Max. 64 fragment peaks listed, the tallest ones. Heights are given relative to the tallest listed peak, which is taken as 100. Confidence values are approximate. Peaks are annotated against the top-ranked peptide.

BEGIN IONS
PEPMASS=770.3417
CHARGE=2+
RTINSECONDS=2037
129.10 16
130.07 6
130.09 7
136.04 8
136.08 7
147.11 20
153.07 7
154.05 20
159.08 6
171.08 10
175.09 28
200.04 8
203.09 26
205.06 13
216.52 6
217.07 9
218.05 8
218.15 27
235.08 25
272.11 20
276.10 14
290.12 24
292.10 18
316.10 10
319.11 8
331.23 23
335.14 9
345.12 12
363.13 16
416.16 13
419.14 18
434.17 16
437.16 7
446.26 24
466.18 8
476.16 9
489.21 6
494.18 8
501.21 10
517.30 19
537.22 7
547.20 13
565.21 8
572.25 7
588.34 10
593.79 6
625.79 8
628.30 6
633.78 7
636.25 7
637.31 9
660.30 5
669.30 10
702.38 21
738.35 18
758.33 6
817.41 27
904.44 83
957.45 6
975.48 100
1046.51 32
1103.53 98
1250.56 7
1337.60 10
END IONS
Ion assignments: 129.10: y1-H2O, 130.09: y1-NH3, 147.11: y1, 159.08: internal AS, 175.09: a2, 203.09: b2, 205.06: internal M[+15.9949]G, 217.07: internal SM[+15.9949]-H2O, 218.15: y2, 235.08: internal SM[+15.9949], 272.11: b3-H2O, 276.10: internal M[+15.9949]GA, 290.12: b3, 292.10: internal SM[+15.9949]G, 331.23: y3, 363.13: internal ASM[+15.9949]G, 419.14: b4-H2O, 437.16: b4, 446.26: y4, 466.18: a5, 476.16: b5-H2O, 494.18: b5, 501.21: b6-CH4SO, 517.30: y5, 537.22: a6, 547.20: b6-H2O, 565.21: b6, 572.25: b7-CH4SO, 588.34: y6, 593.79: y13-CH4SO++, 625.79: y13++, 636.25: b7, 660.30: y14-H2O++, 669.30: y14++, 702.38: y7, 738.35: prec-CH4SO++, 817.41: y8, 904.44: y9, 975.48: y10, 1046.51: y11, 1103.53: y12, 1250.56: y13, 1337.60: y14
Rank 1: MASM[+15.9949]GAASDNAADLAK - high, 99%
Mods: oxidation on M4
Formula: C60H102N18O25S2
Calculated monoisotopic mass: 1538.6705 Da
Precursor mass error: -1.1 ppm
Intensity explained: 82%
Bond coverage: 14 of 15
Protein match: ATP synthase gamma chain, chloroplastic (ATP, D8LBF0)
Position in protein: 328-343
Organism: Ectocarpus siliculosus
Measured neutral mass: 1538.669 Da

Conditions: Sample species: Ectocarpus siliculosus. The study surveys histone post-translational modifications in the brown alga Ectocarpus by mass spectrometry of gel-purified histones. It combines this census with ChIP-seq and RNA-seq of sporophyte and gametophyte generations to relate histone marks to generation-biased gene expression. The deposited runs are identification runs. Recorded for this sample: strain: Ec32; material: histones from isolated nuclei; extract: acid-extracted histones, SDS-PAGE gel band, protease digest. Proteolytic enzyme: trypsin. For these measurements the instrument was Q Exactive HF-X and fragmentation was done by HCD.